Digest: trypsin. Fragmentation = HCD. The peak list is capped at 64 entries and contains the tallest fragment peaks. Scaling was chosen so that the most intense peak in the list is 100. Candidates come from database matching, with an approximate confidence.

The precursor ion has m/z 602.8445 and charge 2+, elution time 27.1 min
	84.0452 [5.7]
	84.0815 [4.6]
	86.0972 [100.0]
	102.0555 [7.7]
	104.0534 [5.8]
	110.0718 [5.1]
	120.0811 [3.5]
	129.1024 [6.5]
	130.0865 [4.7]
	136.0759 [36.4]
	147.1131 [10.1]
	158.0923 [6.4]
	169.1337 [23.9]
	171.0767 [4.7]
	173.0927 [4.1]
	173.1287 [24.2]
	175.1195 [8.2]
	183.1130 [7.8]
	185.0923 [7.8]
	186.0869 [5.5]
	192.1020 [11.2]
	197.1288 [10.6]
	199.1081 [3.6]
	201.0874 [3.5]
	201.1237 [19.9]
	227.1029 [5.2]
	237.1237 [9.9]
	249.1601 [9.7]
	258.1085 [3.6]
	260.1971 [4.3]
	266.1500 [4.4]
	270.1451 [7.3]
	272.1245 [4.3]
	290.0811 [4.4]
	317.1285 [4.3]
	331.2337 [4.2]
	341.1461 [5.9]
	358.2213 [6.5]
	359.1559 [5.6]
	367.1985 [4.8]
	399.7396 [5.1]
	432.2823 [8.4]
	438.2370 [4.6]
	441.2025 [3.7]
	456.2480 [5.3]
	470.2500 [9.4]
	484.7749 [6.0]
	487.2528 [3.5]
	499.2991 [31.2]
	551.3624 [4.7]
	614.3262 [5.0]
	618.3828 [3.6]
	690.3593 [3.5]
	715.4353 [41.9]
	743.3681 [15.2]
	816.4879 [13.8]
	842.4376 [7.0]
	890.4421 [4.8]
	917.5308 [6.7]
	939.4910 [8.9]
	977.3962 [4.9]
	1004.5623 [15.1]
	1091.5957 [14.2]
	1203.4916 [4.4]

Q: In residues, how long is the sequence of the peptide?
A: 12 amino acid residues.

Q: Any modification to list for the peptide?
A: No.

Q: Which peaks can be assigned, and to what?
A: y(1) = 147.1131, y(2) = 260.1971, y(3) = 331.2337, y(4) = 432.2823, y(6) = 618.3828, y(7) = 715.4353, y(7) 2+ = 358.2213, y(8) = 816.4879, y(9) = 917.5308, y(10) = 1004.5623, y(11) = 1091.5957, b(2) = 201.1237, y(1)-H2O = 129.1024, y(1)-NH3 = 130.0865, y(8)-H2O 2+ = 399.7396, b(2)-H2O = 183.1130, b(3)-H2O = 270.1451, a(2) = 173.1287, TA internal = 173.0927, PS internal = 185.0923, TP internal = 199.1081, PSVTA internal = 456.2480, immonium K-NH3 = 84.0815, immonium L/I = 86.0972

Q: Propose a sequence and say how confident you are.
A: ISSTTPSVTALK
Certainty: almost certain
Likely interfering peptide: YTPVEDPNLR (2+, m/z 602.31): y(1) = 175.1195, y(4) = 499.2991, y(5) = 614.3262, y(6) = 743.3681, y(7) = 842.4376, y(8) = 939.4910